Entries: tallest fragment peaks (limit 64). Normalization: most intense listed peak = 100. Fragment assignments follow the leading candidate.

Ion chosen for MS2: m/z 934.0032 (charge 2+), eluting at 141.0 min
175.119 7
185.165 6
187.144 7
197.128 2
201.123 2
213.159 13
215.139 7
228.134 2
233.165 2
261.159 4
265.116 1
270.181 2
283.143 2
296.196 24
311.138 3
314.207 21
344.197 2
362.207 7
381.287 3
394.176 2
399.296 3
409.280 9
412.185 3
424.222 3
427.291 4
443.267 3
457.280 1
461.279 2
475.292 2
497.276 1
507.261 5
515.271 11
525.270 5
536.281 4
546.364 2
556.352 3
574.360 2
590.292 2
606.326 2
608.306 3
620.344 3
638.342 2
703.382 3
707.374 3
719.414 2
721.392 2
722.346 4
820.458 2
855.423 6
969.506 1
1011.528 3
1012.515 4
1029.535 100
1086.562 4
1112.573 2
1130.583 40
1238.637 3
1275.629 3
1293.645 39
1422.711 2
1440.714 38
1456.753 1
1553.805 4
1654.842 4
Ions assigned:
175.119	y1 +R
536.281	y4 +FVD
722.346	y6 +GE
1029.535	y9 +PPI
515.271	y9++
1130.583	y10 +T
1293.645	y11 +Y
1440.714	y12 +F
1553.805	y13 +I
1654.842	y14 +T
213.159	b2 +LV
314.207	b3 +T
427.291	b4 +I
574.360	b5 +F
1011.528	y9-H2O
1012.515	y9-NH3
1112.573	y10-H2O
1275.629	y11-H2O
1422.711	y12-H2O
296.196	b3-H2O
409.280	b4-H2O
556.352	b5-H2O
719.414	b6-H2O
820.458	b7-H2O
185.165	a2
399.296	a4
546.364	a5
187.144	int. TI-CO
197.128	int. TI-H2O
201.123	int. VT
215.139	int. TI
233.165	int. IF-CO
261.159	int. IF
265.116	int. YT
283.143	int. FY-CO
311.138	int. FY
344.197	int. TIF-H2O
362.207	int. TIF
394.176	int. FYT-H2O
412.185	int. FYT
424.222	int. IFY
461.279	int. VTIF
525.270	int. TIFY
Candidate sequences:
- LVTIFYTPPIGEFVDR 99%
Mods: none
Error: -0.5 ppm
Matched intensity: 88%
Organism: Aquifex aeolicus
Observed mass: 1865.992 Da
Order not shown by the fragments: L1-V2, P8-I10, G11-E12, F13-D15

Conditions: This one is from Aquifex aeolicus. Sample details: strain: VF5; material: cells; medium: SME mineral medium with thiosulfate under H2/CO2; time: late exponential phase; extract: total protein extract (5% SDS), S-Trap digestion. enzyme=trypsin. Peptides were fragmented with HCD and the spectra were recorded on Q Exactive.